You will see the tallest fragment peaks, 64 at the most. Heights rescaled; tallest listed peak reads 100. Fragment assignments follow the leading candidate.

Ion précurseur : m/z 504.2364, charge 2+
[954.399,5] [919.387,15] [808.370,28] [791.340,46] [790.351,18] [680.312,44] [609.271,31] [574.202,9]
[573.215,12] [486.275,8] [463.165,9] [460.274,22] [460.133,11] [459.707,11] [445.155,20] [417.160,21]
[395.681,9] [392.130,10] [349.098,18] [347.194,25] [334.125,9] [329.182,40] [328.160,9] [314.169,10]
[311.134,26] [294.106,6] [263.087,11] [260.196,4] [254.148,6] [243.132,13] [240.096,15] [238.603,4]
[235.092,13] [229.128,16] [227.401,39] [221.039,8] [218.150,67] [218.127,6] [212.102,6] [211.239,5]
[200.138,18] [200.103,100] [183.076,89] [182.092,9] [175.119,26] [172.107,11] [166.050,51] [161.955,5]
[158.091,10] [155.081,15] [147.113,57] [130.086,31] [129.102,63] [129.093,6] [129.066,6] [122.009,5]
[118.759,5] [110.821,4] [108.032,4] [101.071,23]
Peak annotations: b2 at 200.103, b2-NH3 at 183.076, y2 at 218.150, y1-H2O at 129.102, y1 at 147.113, y7-NH3 at 791.340, y6 at 680.312, y3-H2O at 329.182, y5 at 609.271, y1-NH3 at 130.086, y7 at 808.370, b3-NH3 at 311.134, y3 at 347.194, imm. Q at 101.071, y4 at 460.274, y7-H2O at 790.351, y2-H2O at 200.138, internal QAC[+45.9877] at 349.098, internal IE at 243.132, internal C[+45.9877]I-CO at 235.092, y8-H2O 2+ at 459.707, a2 at 172.107, internal C[+45.9877]I at 263.087, internal C[+45.9877]IE at 392.130, internal IEA at 314.169, internal AC[+45.9877]I at 334.125, b2-H2O at 182.092, internal AC[+45.9877]IE at 463.165, b3 at 328.160, y7-H2O 2+ at 395.681
Best hit: AQQAC[+45.9877]IEAK
Confidence: 99%
Lower-ranked matches: none
Modified residues: methylthio (MMTS) blocking on C5
Elemental formula: C40H70N12O14S2
Monoisotopic mass: 1006.4576 Da
Share of listed intensity explained: 71%
Backbone bonds with an ion: 7 of 8
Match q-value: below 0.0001
Protein match: E3 ubiquitin-protein ligase CHIP (STUB1, Q9UNE7)
Position in protein: 195-203
Neutral mass: 1006.458 Da

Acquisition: Species: Homo sapiens. The study introduces a peroxisome-targeted 3XHA epitope tag (PEROXO-Tag) and an anti-HA immunoprecipitation workflow for rapid isolation of peroxisomes from HEK293T cells, characterised by proteomics. Recorded for this sample: strain: HEK293T; material: whole-cell lysate; extract: none (whole-cell digest); pool: Control-PEROXO and HA-PEROXO cells combined, high pH fractionated. Digest: trypsin. The spectra were recorded on Q Exactive HF-X.